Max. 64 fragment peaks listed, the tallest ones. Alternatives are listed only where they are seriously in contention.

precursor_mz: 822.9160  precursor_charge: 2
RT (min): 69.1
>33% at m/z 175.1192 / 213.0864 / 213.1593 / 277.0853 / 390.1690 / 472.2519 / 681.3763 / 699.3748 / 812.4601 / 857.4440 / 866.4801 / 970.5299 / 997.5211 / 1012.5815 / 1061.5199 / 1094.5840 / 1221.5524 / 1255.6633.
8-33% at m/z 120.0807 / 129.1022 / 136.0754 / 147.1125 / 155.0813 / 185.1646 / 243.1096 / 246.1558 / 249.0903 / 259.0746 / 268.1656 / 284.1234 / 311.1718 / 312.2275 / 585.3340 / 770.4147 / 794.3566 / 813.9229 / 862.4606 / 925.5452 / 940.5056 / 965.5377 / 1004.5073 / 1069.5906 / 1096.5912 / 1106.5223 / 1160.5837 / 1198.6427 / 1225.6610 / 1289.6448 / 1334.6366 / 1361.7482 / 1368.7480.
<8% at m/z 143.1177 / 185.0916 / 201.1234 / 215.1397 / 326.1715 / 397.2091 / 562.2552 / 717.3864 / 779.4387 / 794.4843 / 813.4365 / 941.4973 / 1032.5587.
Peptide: M(+15.99)ELGGESILNLPEAR, probability 99%
Modifications: oxidation on M1
Monoisotopic mass: 1643.8189 Da
Precursor mass error: -0.9 ppm
Share of listed intensity explained: 37%
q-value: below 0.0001
Order not fixed by the main ion series: M1-E2, G5-E6, P12-E13
Assignments: 175.1192 [y1] | 246.1558 [y2] | 472.2519 [y4] | 585.3340 [y5] | 699.3748 [y6] | 812.4601 [y7] | 925.5452 [y8] | 1012.5815 [y9] | 1198.6427 [y11] | 1255.6633 [y12] | 1368.7480 [y13] | 277.0853 [b2] | 390.1690 [b3] | 259.0746 [b2-18] | 326.1715 [b3-64] | 249.0903 [a2]
Probable co-eluting peptide: PDAPGIEVSGLTVAYR (2+, m/z 822.93): 213.0864 [b2] | 284.1234 [b3] | 779.4387 [y7] | 965.5377 [y9] | 1094.5840 [y10] | 1361.7482 [y13]

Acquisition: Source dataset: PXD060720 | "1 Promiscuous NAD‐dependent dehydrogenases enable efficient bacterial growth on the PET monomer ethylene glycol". Species: Paracoccus denitrificans SD1. Protein digestion was performed with trypsin. For these measurements the instrument was Orbitrap Exploris 480 and fragmentation was done by HCD.